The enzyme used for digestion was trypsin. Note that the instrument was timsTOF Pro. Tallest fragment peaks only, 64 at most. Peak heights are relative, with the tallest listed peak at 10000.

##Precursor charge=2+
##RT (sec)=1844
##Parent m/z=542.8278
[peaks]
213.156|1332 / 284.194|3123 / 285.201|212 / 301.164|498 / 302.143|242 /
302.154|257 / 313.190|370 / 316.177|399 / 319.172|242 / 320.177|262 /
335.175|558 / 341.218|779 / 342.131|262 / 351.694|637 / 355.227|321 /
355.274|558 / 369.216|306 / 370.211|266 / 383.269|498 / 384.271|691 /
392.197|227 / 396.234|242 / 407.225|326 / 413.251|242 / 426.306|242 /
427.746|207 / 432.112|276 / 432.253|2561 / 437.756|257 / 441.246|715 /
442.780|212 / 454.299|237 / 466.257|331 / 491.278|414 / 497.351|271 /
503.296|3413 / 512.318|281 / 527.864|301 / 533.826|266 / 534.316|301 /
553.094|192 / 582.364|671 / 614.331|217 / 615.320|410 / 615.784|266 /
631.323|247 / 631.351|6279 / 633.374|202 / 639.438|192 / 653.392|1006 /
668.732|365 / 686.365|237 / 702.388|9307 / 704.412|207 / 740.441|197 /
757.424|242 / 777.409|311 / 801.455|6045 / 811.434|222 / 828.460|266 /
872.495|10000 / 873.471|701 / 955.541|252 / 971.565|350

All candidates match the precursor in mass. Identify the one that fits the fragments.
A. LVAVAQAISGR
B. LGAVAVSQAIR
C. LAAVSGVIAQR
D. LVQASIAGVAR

A, namely LVAVAQAISGR. b and y ions with a match: 16 for A, 2 for B, 1 for C and 5 for D.

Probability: 0.99
Annotated peaks: 319.17 y3; 432.25 y4; 503.30 y5; 631.35 y6; 316.18 y6^2; 702.39 y7; 351.69 y7^2; 801.46 y8; 872.50 y9; 971.57 y10; 213.16 b2; 284.19 b3; 383.27 b4; 454.30 b5; 582.36 b6; 653.39 b7; 301.16 y3-18; 302.14 y3-17; 614.33 y6-17; 427.75 y9-18^2; 426.31 a5; 533.83 precursor-18^2; 534.32 precursor-17^2; 341.22 int(VAVA)